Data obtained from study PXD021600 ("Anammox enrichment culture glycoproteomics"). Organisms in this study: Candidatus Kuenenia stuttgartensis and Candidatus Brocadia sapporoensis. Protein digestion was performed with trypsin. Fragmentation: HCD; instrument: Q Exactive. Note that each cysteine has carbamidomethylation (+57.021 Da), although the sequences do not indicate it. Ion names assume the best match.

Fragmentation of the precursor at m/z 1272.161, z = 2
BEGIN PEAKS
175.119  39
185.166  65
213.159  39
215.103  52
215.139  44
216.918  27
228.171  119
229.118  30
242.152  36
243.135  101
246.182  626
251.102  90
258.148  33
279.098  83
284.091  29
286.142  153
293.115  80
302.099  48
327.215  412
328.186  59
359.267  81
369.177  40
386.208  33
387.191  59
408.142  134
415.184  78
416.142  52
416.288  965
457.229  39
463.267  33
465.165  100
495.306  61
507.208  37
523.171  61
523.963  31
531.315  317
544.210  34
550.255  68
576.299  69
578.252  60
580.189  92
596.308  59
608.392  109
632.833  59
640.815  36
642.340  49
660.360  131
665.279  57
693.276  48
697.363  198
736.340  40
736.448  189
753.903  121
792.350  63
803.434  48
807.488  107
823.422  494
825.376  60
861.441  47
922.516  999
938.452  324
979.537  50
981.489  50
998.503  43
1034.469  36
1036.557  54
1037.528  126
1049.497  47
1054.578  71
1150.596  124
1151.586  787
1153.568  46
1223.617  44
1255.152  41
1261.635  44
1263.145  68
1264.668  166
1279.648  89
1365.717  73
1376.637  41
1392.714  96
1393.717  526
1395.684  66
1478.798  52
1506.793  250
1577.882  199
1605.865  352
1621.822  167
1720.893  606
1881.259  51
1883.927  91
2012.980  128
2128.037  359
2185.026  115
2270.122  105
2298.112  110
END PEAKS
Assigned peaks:
y2 +VK	246.182
y3 +I	359.267
y4 +G	416.288
y5 +D	531.315
y6 +E	660.360
y7 +Y	823.422
y8 +D	938.452
y9 +V	1037.528
y10 +L	1150.596
y11 +E	1279.648
y12 +I	1392.714
y15 +GGD	1621.822
b3 +GIR	327.215
b5 +PA	495.306
b6 +L	608.392
b7 +Q	736.448
b8 +A	807.488
b9 +D	922.516
b10 +G	979.537
b11 +G	1036.557
b12 +D	1151.586
b12++	576.299
b13 +I	1264.668
b13++	632.833
b14 +E	1393.717
b14++	697.363
b15 +L	1506.793
b15++	753.903
b16 +V	1605.865
b16++	803.434
b17 +D	1720.893
b19 +YE	2012.980
b20 +D	2128.037
b21 +G	2185.026
b22 +I	2298.112
y2-H2O	228.171
y6-H2O	642.340
y11-H2O	1261.635
b19-NH3++	998.503
a14	1365.717
a15	1478.798
parent-H2O++	1263.145
int(LV-CO)	185.166
int(LV)	213.159
int(VD)	215.103
int(IE-CO)	215.139
int(DI)	229.118
int(LQ)	242.152
int(IE)	243.135
int(DY-CO)	251.102
int(DY)	279.098
int(EDG-H2O)	284.091
int(GDI)	286.142
int(YE)	293.115
int(EDG)	302.099
int(LVD)	328.186
int(DYE)	408.142
int(GDIE)	415.184
int(ELVD)	457.229
int(YEDG)	465.165
int(VDYE)	507.208
int(DYED)	523.171
int(PALQAD)	596.308
Suggested sequence: GIRPALQADGGDIELVDYEDGIVK
Certainty: confident
Mods: none | Molecular formula: C111H179N29O39 | Monoisotopic mass: 2542.2915 Da | Bond coverage: 19 of 23 | Precursor neutral mass: 2542.307 Da | Order not shown by the fragments: G1-R3, P4-A5, V23-K24